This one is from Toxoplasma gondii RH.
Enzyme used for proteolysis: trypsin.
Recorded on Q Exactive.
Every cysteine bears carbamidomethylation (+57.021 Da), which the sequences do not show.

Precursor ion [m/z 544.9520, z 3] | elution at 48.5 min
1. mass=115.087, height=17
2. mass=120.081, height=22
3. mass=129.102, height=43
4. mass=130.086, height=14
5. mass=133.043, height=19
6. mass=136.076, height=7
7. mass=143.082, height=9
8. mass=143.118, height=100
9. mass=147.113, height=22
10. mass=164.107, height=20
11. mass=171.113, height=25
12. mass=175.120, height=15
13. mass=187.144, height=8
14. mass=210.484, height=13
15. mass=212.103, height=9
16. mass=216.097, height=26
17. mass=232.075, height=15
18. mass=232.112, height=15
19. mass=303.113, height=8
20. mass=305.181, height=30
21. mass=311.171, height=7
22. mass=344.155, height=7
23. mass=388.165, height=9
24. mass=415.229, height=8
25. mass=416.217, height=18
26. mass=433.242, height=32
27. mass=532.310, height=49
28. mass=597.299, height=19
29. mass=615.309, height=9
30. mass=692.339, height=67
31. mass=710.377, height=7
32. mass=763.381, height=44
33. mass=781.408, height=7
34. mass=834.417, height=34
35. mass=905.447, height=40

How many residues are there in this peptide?
Residues: 16.

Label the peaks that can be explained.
{"y1 +K": 147.113, "y3 +SA": 305.181, "y4 +Q": 433.242, "y5 +V": 532.310, "y6 +C": 692.339, "y7 +A": 763.381, "y8 +A": 834.417, "y9 +A": 905.447, "b2 +GL": 171.113, "b6": 615.309, "y1-H2O": 129.102, "y1-NH3": 130.086, "y4-H2O": 415.229, "y4-NH3": 416.217, "b6-H2O": 597.299, "b7-H2O": 710.377, "a2": 143.118, "int(AA-CO)": 115.087, "int(AA)": 143.082, "int(SQ)": 216.097, "int(AC)": 232.075, "int(AAC)": 303.113, "int(SQQ)": 344.155, "int(CVQ)": 388.165, "Imm-C(cam)": 133.043}

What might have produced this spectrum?
- GLSQQTLAAACVQSAK - secure, 99%